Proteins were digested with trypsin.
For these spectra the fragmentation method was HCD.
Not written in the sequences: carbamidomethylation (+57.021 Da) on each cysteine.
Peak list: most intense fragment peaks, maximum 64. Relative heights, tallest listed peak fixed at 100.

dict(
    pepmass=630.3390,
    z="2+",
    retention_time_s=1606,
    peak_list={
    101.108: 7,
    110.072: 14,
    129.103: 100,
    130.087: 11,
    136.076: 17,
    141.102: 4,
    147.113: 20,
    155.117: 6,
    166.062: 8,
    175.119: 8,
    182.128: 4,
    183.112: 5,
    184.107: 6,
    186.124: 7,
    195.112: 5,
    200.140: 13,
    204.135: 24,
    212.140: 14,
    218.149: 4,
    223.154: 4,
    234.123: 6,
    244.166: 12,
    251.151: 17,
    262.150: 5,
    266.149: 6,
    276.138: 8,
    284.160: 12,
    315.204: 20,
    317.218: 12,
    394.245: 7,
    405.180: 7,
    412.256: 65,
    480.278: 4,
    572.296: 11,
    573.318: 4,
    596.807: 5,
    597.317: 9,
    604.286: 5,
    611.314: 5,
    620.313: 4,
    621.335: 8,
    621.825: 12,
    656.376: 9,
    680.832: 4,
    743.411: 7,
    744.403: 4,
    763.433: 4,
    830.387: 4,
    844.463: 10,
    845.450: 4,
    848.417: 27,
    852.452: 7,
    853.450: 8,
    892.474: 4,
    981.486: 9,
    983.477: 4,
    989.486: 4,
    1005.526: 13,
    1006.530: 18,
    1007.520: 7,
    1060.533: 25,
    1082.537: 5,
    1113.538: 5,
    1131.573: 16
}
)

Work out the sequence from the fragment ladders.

With m/z 630.3390 and charge 2+, the precursor has a neutral mass of 1258.663 Da.

y series | from C-terminus | start H2O + H+ (19.018):
y1 147.113: +128.095 = K
y2 218.149: +71.036 = A
y3 315.204: +97.055 = P
y4 412.256: +97.052 = P
y6 656.376: +244.120 = a gap that may be F + P, or L/I + M (this step gives no order)
y7 743.411: +87.035 = S
y8 844.463: +101.052 = T
y10 1060.533: +216.070 = a gap that may be D + T, or E + S (this step gives no order)
y11 1131.573: +71.040 = A
From the last y ion up to MH+: 128.10 = K

b ladder from the N-terminus, baseline proton = 1.007:
b2 200.140: +199.133 = a gap that may be A + K (this step gives no order)
b? 604.286: +404.146 = a stretch of undetermined residues
b? 848.417: +244.131 = a gap that may be F + P, or L/I + M (this step gives no order)

Result: KA[216.070]TS[244.131]PPAK, incomplete where a mass is shown.

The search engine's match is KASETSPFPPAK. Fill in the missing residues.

216.070 Da is SE, whose residues add up to 216.075.
244.131 Da is PF, whose residues add up to 244.121.
Its calculated mass is 1258.656 Da, and the precursor gives 1258.663.

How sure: high, 99%
Ion assignments: 101.108 [a1+], 129.103 [y1-H2O+], 130.087 [y1-NH3+], 147.113 [y1+], 182.128 [b2-H2O+], 183.112 [b2-NH3+], 200.140 [b2+], 218.149 [y2+], 266.149 [PPA internal], 315.204 [y3+], 394.245 [y4-H2O+], 412.256 [y4+], 604.286 [b6+], 621.335 [precursor-H2O++], 621.825 [precursor-NH3++], 656.376 [y6+], 743.411 [y7+], 844.463 [y8+], 848.417 [b8+], 1060.533 [y10+], 1131.573 [y11+]